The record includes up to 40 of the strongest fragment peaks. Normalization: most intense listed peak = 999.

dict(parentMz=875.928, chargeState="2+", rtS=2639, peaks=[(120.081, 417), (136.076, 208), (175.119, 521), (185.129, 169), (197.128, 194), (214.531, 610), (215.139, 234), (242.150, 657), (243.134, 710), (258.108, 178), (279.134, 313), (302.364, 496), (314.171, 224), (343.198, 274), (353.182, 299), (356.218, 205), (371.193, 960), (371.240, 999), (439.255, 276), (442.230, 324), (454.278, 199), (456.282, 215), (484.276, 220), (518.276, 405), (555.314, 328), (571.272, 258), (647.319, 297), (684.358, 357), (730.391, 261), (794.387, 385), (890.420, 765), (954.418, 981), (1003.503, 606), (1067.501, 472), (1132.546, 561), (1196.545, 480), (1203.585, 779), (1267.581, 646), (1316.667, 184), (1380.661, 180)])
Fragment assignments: 175.119: y1; 371.240: y3; 518.276: y4; 647.319: y5; 794.387: y6; 954.418: y7; 1067.501: y8; 1196.545: y9; 1267.581: y10; 1380.661: y11; 242.150: b3; 371.193: b4; 484.276: b5; 555.314: b6; 684.358: b7; 454.278: y4-CH4SO; 730.391: y6-CH4SO; 890.420: y7-CH4SO; 1003.503: y8-CH4SO; 1132.546: y9-CH4SO; 1203.585: y10-CH4SO; 1316.667: y11-CH4SO; 353.182: b4-H2O; 343.198: a4; 456.282: a5; 185.129: int(AI); 197.128: int(PV); 215.139: int(IE-CO); 243.134: int(IE); 314.171: int(AIE); 356.218: int(IEL); 120.081: imm F
Putative peptide: GAIELAELC(+57.02)FEM(+15.99)PVR
Conf.: 99%
Close rivals: nothing close
Theoretical neutral mass: 1749.8430 Da
Source protein: Cell division protein FtsA (ftsA, A0AAN5P865)
Position in protein: 336-350
Protein's organism: Legionella pneumophila
Observed mass: 1749.841 Da
Order not shown by the fragments: G1-I3, P13-V14

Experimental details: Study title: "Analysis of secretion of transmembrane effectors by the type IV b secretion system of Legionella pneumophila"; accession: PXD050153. The sample is from Legionella pneumophila. The protein sample was treated with trypsin for digestion. Instrument = Q Exactive; fragmentation = HCD.